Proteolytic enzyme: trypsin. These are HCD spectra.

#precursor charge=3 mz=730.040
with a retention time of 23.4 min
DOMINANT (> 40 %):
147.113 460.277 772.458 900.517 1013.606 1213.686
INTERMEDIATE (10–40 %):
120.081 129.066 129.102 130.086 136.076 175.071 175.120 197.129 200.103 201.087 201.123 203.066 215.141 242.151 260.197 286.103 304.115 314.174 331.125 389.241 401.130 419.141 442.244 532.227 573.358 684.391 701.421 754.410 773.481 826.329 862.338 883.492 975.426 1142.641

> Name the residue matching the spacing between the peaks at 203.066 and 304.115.
The two peaks differ by 101.049; this matches threonine (T), residue mass 101.048.

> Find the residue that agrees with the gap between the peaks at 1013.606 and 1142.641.
They sit 129.035 apart, and that matches glutamate (E) (residue mass 129.043).

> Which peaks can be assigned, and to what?
147.113 -> y1 +K; 260.197 -> y2 +L; 389.241 -> y3 +E; 460.277 -> y4 +A; 573.358 -> y5 +I; 701.421 -> y6 +Q; 772.458 -> y7 +A; 900.517 -> y8 +Q; 1013.606 -> y9 +L; 1142.641 -> y10 +E; 1213.686 -> y11 +A; 203.066 -> b2 +DS; 304.115 -> b3 +T; 419.141 -> b4 +D; 532.227 -> b5 +L; 862.338 -> b8 +SDQ; 975.426 -> b9 +I; 129.102 -> y1-H2O; 130.086 -> y1-NH3; 684.391 -> y6-NH3; 883.492 -> y8-NH3; 442.244 -> y8-NH3 2+; 286.103 -> b3-H2O; 401.130 -> b4-H2O; 175.071 -> a2; 200.103 -> internal QA; 201.087 -> internal AE; 201.123 -> internal LS; 242.151 -> internal QI; 314.174 -> internal IAE; 331.125 -> internal SDQ

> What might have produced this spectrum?
DSTDLSDQIAELQAQIAELK
P(correct): 99%

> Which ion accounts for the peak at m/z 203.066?
m/z 203.066 is labelled b2, which refers to the first 2 residues (DS), charge 1+.

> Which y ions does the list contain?
y1, y2, y3, y4, y5, y6, y7, y8, y9, y10 and y11.

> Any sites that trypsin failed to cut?
No missed sites.